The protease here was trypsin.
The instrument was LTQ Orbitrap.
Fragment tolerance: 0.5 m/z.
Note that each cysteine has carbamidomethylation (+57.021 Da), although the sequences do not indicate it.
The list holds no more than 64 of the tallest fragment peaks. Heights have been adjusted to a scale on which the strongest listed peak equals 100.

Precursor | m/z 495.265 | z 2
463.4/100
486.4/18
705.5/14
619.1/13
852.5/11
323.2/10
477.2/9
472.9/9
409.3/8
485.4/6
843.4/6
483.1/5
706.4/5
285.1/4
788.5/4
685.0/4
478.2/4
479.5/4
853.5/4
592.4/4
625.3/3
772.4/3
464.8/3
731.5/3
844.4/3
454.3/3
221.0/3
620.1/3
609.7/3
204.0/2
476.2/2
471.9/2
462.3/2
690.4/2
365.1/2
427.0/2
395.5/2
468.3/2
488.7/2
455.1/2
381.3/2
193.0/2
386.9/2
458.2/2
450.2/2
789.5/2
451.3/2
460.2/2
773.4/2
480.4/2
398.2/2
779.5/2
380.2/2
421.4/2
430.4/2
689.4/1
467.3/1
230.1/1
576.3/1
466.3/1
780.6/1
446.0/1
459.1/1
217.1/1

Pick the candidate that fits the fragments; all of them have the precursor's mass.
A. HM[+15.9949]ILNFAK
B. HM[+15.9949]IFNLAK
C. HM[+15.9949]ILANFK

Choice A, HM[+15.9949]ILNFAK. For the b and y ions, the match counts are 12 for A, 9 for B and 8 for C.

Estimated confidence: firm
Fragment ions: b2 at 285.1 | y4-NH3 at 462.3 | prec-H2O^2 at 486.4 | y5 at 592.4 | b5 at 625.3 | y6 at 705.5 | y6 iso1 at 706.4 | b6 at 772.4 | b6 iso1 at 773.4 | b7 at 843.4 | b7 iso1 at 844.4 | y7 at 852.5 | y7 iso1 at 853.5